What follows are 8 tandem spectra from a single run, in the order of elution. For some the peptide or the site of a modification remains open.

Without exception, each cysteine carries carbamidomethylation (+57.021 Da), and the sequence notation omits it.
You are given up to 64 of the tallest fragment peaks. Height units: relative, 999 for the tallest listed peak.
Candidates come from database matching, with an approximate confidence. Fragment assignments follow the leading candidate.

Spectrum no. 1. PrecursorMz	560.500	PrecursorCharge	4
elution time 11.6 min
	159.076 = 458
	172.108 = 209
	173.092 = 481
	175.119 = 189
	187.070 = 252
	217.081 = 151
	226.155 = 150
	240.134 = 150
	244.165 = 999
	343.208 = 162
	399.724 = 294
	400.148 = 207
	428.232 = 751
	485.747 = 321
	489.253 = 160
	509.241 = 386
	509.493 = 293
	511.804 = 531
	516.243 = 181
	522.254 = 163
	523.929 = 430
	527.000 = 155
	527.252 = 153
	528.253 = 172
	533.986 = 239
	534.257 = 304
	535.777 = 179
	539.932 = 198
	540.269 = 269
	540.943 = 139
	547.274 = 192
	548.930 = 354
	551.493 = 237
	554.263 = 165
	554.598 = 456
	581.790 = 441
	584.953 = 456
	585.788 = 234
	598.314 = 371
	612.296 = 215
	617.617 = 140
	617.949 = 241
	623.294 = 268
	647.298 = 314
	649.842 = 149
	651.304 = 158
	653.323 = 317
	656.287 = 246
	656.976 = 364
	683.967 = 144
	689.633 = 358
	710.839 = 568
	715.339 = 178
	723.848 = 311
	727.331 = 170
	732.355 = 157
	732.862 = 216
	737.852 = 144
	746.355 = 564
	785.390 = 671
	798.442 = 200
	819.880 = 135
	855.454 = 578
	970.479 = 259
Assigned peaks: 173.092 [b2], 226.155 [y2-H2O], 244.165 [y2], 399.724 [y7²⁺], 428.232 [y8²⁺], 485.747 [y9²⁺], 523.929 [y15³⁺], 585.788 [y11²⁺], 617.617 [y17³⁺], 617.949 [y17³⁺ 13C], 649.842 [y12²⁺], 689.633 [y19³⁺], 785.390 [y15²⁺], 798.442 [y7], 855.454 [y8], 970.479 [y9]
ID: ATTDNS[Phospho]PSSKAEDGPAKEEPK
ID confidence: 0.80
Other candidates: ATT[Phospho]DNSPSSKAEDGPAKEEPK, probability 0.05
Positional isomers that this scan does not fully resolve.
Species: Mus musculus | Neutral mass: 2237.971 Da

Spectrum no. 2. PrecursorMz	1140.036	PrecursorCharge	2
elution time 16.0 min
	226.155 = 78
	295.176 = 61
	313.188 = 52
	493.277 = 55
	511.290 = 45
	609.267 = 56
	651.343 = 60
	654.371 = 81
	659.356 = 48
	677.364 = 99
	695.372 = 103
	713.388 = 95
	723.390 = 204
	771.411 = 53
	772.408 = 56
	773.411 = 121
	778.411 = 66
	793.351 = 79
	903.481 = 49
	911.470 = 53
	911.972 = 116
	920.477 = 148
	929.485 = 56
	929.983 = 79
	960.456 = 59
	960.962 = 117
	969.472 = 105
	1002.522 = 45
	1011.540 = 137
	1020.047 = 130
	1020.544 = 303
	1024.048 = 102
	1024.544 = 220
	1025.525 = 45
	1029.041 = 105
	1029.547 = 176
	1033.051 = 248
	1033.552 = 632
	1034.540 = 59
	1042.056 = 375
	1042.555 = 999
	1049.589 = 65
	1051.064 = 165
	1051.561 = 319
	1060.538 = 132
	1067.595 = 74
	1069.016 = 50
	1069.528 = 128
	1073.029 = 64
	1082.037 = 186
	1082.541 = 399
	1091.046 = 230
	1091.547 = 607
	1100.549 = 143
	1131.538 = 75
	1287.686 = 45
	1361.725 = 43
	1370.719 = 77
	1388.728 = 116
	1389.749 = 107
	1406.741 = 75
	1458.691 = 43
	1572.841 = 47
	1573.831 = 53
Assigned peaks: 226.155 [y2-H2O], 313.188 [y3-H3PO4], 511.290 [y5-H3PO4], 609.267 [y5], 654.371 [b6], 695.372 [y7-H3PO4], 723.390 [b7-H3PO4], 793.351 [y7], 969.472 [b18-H3PO4²⁺], 1034.540 [y10-H3PO4], 1049.589 [b10-H3PO4], 1091.046 [precursor-H3PO4²⁺], 1131.538 [precursor-NH3²⁺], 1287.686 [b12-H3PO4], 1388.728 [b13-H3PO4], 1458.691 [y13], 1572.841 [b15-H3PO4], 1573.831 [b15-H3PO4 13C]
ID: AQGQIRS[Phospho]PTKTHTPSPTS[Phospho]PK
ID confidence: 0.55
Other candidates: AQGQIRSPTKTHT[Phospho]PSPTS[Phospho]PK, probability 0.20
Positional isomers that this scan does not fully resolve.
Neutral mass: 2278.057 Da

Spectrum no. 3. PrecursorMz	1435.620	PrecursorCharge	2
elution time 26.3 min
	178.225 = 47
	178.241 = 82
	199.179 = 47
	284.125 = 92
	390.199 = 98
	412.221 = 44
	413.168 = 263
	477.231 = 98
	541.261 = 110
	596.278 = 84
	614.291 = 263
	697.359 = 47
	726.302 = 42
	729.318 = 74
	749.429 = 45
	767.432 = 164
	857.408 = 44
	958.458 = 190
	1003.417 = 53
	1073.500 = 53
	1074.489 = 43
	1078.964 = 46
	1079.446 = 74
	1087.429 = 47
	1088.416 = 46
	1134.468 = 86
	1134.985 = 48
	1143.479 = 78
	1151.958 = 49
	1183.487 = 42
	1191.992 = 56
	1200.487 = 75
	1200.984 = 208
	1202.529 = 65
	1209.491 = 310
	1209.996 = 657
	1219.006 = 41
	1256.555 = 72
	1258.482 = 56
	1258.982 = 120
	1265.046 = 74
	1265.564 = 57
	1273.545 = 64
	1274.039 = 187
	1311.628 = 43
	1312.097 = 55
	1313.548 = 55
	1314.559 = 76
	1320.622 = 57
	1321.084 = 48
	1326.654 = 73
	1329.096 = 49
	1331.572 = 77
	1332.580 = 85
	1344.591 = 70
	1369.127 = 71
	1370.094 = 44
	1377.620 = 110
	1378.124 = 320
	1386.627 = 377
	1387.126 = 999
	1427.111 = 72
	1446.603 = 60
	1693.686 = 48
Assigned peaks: 199.179 [a2], 284.125 [int(PGE)], 390.199 [y3], 412.221 [int(KPGE)], 413.168 [int(PGEE)], 477.231 [y4], 596.278 [y5-H2O], 614.291 [y5], 729.318 [y6], 767.432 [b7], 857.408 [y7], 958.458 [y8], 1003.417 [y17-H3PO4²⁺], 1202.529 [y10], 1209.491 [y21-H3PO4²⁺], 1209.996 [y21-H3PO4²⁺ 13C], 1258.482 [y21²⁺], 1258.982 [y21²⁺ 13C], 1273.545 [y22-H3PO4²⁺], 1274.039 [y22-H3PO4²⁺ 13C], 1314.559 [y11-NH3], 1326.654 [b12-H3PO4], 1331.572 [y11], 1332.580 [y11 13C], 1386.627 [precursor-H3PO4²⁺], 1387.126 [precursor-H3PO4²⁺ 13C], 1427.111 [precursor-NH3²⁺], 1446.603 [y12], 1693.686 [y14-NH3]
ID: LLKPGEEPS[Phospho]EYTDEEDTKDHSKQD
ID confidence: 0.70
Other candidates: LLKPGEEPSEYT[Phospho]DEEDTKDHSKQD, probability 0.25
Positional isomers that this scan does not fully resolve.
Species: Mus musculus | Neutral mass: 2869.225 Da

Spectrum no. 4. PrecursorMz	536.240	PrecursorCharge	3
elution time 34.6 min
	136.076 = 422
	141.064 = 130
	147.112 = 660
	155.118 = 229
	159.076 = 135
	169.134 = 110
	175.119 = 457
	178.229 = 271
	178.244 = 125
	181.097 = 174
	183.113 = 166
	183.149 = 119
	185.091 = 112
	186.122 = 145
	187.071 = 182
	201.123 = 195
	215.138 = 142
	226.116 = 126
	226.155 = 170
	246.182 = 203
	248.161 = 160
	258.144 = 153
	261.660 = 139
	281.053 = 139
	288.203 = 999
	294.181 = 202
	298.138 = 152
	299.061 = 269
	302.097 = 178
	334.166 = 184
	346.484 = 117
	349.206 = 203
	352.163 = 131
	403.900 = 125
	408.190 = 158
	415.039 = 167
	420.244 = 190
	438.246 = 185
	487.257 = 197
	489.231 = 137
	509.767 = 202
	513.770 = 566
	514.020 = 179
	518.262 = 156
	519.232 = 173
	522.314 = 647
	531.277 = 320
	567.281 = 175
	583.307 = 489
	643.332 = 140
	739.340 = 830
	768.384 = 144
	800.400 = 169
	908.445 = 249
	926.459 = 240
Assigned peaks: 136.076 [imm. Y], 147.112 [y1], 183.113 [b2-H3PO4], 248.161 [y2], 258.144 [int(VGT)], 298.138 [b3-H3PO4], 302.097 [int(DGE)], 349.206 [y3], 420.244 [y4], 583.307 [y5], 768.384 [y7], 908.445 [y9-H2O], 926.459 [y9]
ID: S[Phospho]LDGEVGTGQYATTK
ID confidence: 0.90
Other candidates: SLDGEVGT[Phospho]GQYATTK, probability 0.10
Positional isomers that this scan does not fully resolve.
Elemental formula: C64H104N17O29P | Monoisotopic mass: 1605.6923 Da | Bond coverage: 7 of 14 | Neutral mass: 1605.698 Da

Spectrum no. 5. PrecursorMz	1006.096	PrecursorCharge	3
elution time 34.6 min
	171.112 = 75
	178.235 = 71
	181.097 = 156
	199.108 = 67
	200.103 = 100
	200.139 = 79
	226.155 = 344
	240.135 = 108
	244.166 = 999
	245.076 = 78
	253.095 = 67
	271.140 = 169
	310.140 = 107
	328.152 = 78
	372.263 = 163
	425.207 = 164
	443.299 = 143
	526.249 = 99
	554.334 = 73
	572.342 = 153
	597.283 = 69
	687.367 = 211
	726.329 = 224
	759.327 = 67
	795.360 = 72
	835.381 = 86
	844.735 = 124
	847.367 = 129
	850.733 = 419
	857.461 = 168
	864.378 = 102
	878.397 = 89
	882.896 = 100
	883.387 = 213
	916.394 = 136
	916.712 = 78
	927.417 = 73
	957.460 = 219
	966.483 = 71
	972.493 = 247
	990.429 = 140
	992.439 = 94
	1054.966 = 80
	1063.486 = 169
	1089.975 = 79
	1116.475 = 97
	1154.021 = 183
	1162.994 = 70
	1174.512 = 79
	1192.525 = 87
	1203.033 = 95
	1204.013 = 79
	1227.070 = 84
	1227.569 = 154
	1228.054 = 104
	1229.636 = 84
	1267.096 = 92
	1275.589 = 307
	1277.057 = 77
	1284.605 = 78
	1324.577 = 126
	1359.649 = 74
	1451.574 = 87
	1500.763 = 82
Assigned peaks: 226.155 [y2-H2O], 244.166 [y2], 271.140 [b3], 310.140 [int(PTE-H2O)], 328.152 [int(PTE)], 372.263 [y3], 425.207 [int(PPTE)], 443.299 [y4], 526.249 [int(PPTET)], 554.334 [y5-H2O], 572.342 [y5], 687.367 [y6], 857.461 [y8], 927.417 [y16²⁺], 972.493 [y9], 1116.475 [b21-H3PO4²⁺], 1229.636 [y11], 1324.577 [y24-H3PO4²⁺]
ID: AAQPPTETAES[Phospho]S[Phospho]QAEEEKDAVDEAKPK
ID confidence: 0.40
Other candidates: AAQPPT[Phospho]ETAESS[Phospho]QAEEEKDAVDEAKPK, probability 0.20; AAQPPTET[Phospho]AESS[Phospho]QAEEEKDAVDEAKPK, probability 0.20; AAQPPTET[Phospho]AES[Phospho]SQAEEEKDAVDEAKPK, probability 0.05
Positional isomers that this scan does not fully resolve.
Neutral mass: 3015.266 Da

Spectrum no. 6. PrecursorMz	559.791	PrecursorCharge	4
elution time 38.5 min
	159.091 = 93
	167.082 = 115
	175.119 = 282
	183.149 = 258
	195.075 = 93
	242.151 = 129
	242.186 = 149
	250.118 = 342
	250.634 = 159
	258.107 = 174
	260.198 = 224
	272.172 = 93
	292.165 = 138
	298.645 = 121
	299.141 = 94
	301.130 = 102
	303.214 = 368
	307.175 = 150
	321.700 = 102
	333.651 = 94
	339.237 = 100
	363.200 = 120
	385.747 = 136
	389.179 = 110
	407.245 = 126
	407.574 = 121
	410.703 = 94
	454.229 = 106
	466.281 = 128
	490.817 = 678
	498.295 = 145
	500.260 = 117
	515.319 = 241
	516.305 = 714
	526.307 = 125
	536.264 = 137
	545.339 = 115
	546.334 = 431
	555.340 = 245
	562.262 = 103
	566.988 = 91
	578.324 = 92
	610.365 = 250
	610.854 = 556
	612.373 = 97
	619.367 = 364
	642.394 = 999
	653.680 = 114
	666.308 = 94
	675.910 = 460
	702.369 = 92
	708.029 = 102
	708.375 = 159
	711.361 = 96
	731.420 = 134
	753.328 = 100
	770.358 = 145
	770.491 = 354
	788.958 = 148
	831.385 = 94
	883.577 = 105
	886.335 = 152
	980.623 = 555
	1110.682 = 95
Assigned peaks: 175.119 [y1], 242.151 [int(IQ)], 242.186 [int(IK)], 250.118 [a2], 258.107 [int(QE)], 292.165 [int(YK)], 303.214 [y2], 321.700 [y5²⁺], 339.237 [int(PIK)], 385.747 [y6²⁺], 389.179 [b3-NH3], 490.817 [y8²⁺], 526.307 [y13³⁺], 545.339 [y4], 546.334 [y9-H2O²⁺], 555.340 [y9²⁺], 562.262 [b5-H3PO4], 610.365 [y10-H2O²⁺], 610.854 [y10-NH3²⁺], 619.367 [y10²⁺], 642.394 [y5], 653.680 [y16³⁺], 675.910 [y11²⁺], 731.420 [y12-H2O²⁺], 770.491 [y6], 788.958 [y13²⁺], 883.577 [y7], 886.335 [b7], 980.623 [y8]
ID: NYKSS[Phospho]PEIQEPIKPLEKR
ID confidence: 0.80
Other candidates: NYKS[Phospho]SPEIQEPIKPLEKR, probability 0.20
Positional isomers that this scan does not fully resolve.
Species: Mus musculus | Neutral mass: 2235.135 Da

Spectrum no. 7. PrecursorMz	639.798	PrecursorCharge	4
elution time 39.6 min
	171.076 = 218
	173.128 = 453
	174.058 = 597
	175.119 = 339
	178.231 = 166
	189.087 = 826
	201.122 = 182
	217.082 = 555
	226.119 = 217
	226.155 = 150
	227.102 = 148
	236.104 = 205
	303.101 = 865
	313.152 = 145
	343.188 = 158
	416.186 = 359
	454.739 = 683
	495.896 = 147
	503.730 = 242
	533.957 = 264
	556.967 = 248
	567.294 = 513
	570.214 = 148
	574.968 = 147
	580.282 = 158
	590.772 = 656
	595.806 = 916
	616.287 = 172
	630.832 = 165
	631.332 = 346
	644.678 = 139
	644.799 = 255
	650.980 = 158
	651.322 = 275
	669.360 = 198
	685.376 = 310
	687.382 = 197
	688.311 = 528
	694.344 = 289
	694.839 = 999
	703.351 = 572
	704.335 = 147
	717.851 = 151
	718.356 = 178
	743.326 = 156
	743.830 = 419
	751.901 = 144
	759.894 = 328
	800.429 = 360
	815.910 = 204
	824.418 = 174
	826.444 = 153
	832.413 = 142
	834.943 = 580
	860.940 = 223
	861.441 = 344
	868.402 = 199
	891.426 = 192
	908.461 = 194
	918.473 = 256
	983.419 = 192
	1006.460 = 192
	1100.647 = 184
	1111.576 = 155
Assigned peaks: 189.087 [a2], 217.082 [b2], 533.957 [y13³⁺], 630.832 [y10²⁺], 650.980 [y16³⁺], 687.382 [y11²⁺], 751.901 [y12²⁺], 800.429 [y13²⁺], 834.943 [y14-H3PO4²⁺], 1100.647 [y9]
ID: SETSSNPSS[Phospho]PEICPNKEKPFIK
ID confidence: 0.75
Other candidates: nothing close
Neutral mass: 2555.163 Da

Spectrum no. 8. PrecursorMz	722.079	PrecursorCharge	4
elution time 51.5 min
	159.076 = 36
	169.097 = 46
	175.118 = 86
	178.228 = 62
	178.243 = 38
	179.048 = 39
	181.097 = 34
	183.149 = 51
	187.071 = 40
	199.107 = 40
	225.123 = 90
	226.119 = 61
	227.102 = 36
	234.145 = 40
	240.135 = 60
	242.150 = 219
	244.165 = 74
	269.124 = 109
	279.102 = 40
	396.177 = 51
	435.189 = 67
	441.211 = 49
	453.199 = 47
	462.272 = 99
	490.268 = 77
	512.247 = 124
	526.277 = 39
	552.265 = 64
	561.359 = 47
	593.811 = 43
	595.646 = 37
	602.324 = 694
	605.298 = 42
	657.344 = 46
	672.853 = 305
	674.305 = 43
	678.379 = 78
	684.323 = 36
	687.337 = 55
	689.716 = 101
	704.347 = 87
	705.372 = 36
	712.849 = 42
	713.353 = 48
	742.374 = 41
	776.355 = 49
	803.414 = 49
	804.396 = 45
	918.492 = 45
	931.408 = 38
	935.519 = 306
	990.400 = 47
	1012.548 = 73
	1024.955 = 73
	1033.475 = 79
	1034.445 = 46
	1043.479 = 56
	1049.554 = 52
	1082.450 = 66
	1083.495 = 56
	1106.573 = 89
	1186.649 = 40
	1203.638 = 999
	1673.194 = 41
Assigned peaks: 169.097 [b2], 175.118 [y1], 441.211 [b5], 512.247 [b6], 526.277 [y4], 990.400 [y17²⁺], 1033.475 [b12-NH3], 1082.450 [y19²⁺]
ID: APQSGAPLPSSGNEQHSS[Phospho]ASIFEHVDR
ID confidence: 0.30
Other candidates: APQSGAPLPSSGNEQHS[Phospho]SASIFEHVDR, probability 0.25; APQSGAPLPSS[Phospho]GNEQHSSASIFEHVDR, probability 0.15; APQSGAPLPSSGNEQHSSAS[Phospho]IFEHVDR, probability 0.15
Positional isomers that this scan does not fully resolve.
Neutral mass: 2884.287 Da

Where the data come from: Source organism: Mus musculus. The sample: strain: C57; material: sensorimotor cortex homogenate; treatment: monomeric alpha-synuclein (control); time: 3 months post-injection; extract: phosphopeptide enrichment (PolyMAC). Protease used: trypsin. Acquired on Orbitrap Fusion Lumos with HCD.